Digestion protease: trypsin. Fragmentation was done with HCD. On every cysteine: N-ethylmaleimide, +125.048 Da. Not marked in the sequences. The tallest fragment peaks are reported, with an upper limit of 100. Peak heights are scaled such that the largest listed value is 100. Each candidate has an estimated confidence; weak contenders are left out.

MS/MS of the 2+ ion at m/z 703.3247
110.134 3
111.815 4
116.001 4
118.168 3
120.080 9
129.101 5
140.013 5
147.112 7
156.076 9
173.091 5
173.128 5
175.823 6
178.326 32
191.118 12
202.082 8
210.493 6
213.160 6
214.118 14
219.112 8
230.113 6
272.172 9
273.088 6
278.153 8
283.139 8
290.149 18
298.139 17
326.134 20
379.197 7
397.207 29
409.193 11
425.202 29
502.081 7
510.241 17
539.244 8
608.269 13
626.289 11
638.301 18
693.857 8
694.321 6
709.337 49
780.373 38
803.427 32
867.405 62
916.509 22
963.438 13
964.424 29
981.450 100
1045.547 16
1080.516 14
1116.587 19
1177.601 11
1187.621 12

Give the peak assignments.
y1 +K (147.112), y2 +M (278.153), y3 +M (409.193), y4 +T (510.241), y5 +Q (638.301), y6 +A (709.337), y7 +A (780.373), y8 +S (867.405), y9 +N (981.450), y10 +V (1080.516), b3 +[Gln->pyro-Glu]-QDV (326.134), b4 +V (425.202), b5 +N (539.244), y1-H2O (129.101), y9-H2O (963.438), y9-NH3 (964.424), b6-H2O (608.269), a3 (298.139), a4 (397.207), p-H2O++ (694.321), NS internal (202.082), VN internal (214.118), QT internal (230.113)

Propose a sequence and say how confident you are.
[Gln->pyro-Glu]-QDVVNSAAQTMMK
Assignment confidence: almost certain
Alternative assignments: none in contention
Further peaks fit a co-eluting peptide: AFAAELTTSELPR, 2+, precursor 703.37. Ions: b2 (219.112), y2 (272.172), b3 (290.149), y7 (803.427), y8 (916.509), y9 (1045.547), y10 (1116.587), y11 (1187.621)